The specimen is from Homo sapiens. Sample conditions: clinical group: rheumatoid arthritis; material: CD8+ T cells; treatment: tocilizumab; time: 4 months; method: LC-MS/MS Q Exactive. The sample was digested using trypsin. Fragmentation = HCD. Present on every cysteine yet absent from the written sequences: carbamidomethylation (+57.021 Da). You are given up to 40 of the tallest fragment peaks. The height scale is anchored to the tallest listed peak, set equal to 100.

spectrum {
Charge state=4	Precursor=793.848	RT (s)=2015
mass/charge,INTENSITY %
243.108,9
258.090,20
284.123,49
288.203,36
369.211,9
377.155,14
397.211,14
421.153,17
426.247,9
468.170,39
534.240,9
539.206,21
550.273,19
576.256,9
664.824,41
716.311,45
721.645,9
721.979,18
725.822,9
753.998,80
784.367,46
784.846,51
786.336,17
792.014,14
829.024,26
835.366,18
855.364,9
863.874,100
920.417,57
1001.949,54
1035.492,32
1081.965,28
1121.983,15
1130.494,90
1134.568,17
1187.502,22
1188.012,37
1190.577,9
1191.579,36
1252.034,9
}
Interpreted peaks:
y4: 426.247
y10++: 550.273
y13++ +GCD: 716.311
y14++ +H: 784.846
y15++ +T: 835.366
y16++ +G: 863.874
y16+++: 576.256
y17++ +I: 920.417
y18++ +Y: 1001.949
y19++ +C: 1081.965
y19+++: 721.645
y20++ +P: 1130.494
y20+++: 753.998
y21++ +N: 1187.502
y21+++: 792.014
y16-NH3++: 855.364
y20-NH3++: 1121.983
b5-H2O: 468.170
b6-H2O: 539.206
internal QN: 243.108
internal PC: 258.090
internal PDA: 284.123
internal PCY: 421.153
internal PCYI: 534.240
y19+++ 13C: 721.979
y21++ 13C: 1188.012
Leading candidate: EGSPDALQNPCYIGTHGCDTNAACRPGPR with an M+1 precursor
Probability correct: 80%
Other candidates: EGSPDALQN[Deamidated]PCYIGTHGCDTNAACRPGPR, probability 5%; other, probability 15%
Protein: Nidogen-1 (NID1, P14543); Location: 662-690; Protein's organism: Homo sapiens; Neutral mass: 3171.363 Da (M+1 peak)